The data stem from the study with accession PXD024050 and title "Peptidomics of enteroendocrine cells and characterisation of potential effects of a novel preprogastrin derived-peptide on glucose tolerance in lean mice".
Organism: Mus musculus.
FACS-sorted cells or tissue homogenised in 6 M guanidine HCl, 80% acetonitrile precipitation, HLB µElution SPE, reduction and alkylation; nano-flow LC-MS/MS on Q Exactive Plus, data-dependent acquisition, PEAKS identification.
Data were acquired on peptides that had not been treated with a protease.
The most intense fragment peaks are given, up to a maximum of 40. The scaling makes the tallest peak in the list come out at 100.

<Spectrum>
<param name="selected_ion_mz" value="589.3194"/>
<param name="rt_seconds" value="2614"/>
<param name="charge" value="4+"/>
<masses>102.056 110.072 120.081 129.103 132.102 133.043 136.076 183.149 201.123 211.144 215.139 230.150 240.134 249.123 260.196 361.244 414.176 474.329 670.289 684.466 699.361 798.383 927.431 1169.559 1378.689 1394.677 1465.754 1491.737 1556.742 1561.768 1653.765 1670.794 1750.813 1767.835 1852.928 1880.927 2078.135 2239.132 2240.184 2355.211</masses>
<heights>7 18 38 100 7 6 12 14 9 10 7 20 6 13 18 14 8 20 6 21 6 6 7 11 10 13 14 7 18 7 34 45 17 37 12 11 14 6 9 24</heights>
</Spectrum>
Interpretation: FEHQQKELEKVC(cam)NPIITKL (prob. 99%)
Modifications: carbamidomethylation on C12; Chemical formula: C105H172N28O31S; Matched intensity: 68%; Cleavages seen: 13 of 18; Source protein: Heat shock cognate 71 kDa protein (Hspa8, P63017); Location: 592-610; Precursor neutral mass: 2353.248 Da; Order taken from the database: F1-E2, L8-E9, K10-C12
Fragment matches: 102.056 is imm. E | 110.072 is imm. H | 120.081 is imm. F | 132.102 is y1 | 133.043 is imm. C(cam) | 183.149 is int(PI-CO) | 211.144 is int(PI) | 215.139 is int(IT) | 230.150 is int(TK) | 249.123 is a2 | 260.196 is y2 | 361.244 is y3 | 414.176 is b3 | 474.329 is y4 | 670.289 is b5 | 684.466 is y6 | 798.383 is b6 | 927.431 is b7 | 1169.559 is b9 | 1378.689 is b11-H2O | 1556.742 is b12 | 1653.765 is b13-NH3 | 1670.794 is b13 | 1750.813 is b14-NH3 | 1767.835 is b14 | 1852.928 is a15 | 1880.927 is b15 | 2078.135 is y17